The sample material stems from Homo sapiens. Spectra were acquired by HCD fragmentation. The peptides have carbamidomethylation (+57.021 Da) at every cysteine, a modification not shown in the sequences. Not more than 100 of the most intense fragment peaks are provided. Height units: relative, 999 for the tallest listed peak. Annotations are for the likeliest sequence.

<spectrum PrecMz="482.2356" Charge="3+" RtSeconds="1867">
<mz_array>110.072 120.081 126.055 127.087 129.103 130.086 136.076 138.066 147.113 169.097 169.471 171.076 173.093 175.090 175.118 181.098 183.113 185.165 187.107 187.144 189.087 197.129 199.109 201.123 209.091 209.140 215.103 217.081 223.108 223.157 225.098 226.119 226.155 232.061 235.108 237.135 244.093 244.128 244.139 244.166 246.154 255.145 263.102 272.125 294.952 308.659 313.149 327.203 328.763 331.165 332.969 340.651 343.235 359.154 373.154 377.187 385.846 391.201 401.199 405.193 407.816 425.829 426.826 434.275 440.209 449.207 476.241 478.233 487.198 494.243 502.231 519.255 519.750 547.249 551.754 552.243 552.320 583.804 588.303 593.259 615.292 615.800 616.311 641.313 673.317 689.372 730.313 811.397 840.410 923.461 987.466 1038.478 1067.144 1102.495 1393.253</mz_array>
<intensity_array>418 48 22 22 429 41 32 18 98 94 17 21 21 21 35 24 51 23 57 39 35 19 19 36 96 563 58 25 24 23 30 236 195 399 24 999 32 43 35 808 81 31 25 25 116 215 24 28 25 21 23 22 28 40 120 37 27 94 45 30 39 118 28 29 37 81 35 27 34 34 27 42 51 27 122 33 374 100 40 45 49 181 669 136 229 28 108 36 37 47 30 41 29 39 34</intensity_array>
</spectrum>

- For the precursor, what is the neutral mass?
  By the relation M = (m/z − 1.00728) × 3, M is 1443.685 Da.

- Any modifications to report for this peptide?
  Yes. The peptide carries the following: oxidation on M10.

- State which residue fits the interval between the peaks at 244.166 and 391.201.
  Observed difference: 147.035. Matching residue: methionine (M) with oxidation. Residue mass: 147.035.

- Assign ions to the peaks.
  - y1, 147.113
- y2, 244.166
- y3, 391.201
- y4, 519.255
- y5, 616.311
- y5²⁺, 308.659
- y6²⁺, 377.187
- y7, 840.410
- y8, 987.466
- y8²⁺, 494.243
- y9, 1102.495
- y9²⁺, 551.754
- y10²⁺, 615.800
- y11²⁺, 673.317
- b2, 215.103
- y1-H2O, 129.103
- y1-NH3, 130.086
- y2-H2O, 226.155
- y3-CH4SO, 327.203
- y4-NH3, 502.231
- y6-CH4SO, 689.372
- y9-CH4SO²⁺, 519.750
- y10-CH4SO²⁺, 583.804
- y11-CH4SO²⁺, 641.313
- b4-H2O, 440.209
- a2, 187.107
- internal-DKD, 359.154
- internal-PQM(+15.99), 373.154
- internal-KDFS, 478.233
- H immonium, 110.072
- F immonium, 120.081

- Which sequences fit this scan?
  VDKDFSHPQM(+15.99)PK
Certainty: very strong
Close rivals: n/a

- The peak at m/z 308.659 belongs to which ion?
  Identity of m/z 308.659: y5²⁺ - the last 5 residues (PQMPK), charge 2+.

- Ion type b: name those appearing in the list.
  b2.

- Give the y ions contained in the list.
  y1, y2, y3, y4, y5, y6, y7, y8, y9, y10 and y11.

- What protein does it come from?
  T-complex protein 1 subunit epsilon (CCT5, P48643), residues 230 to 241.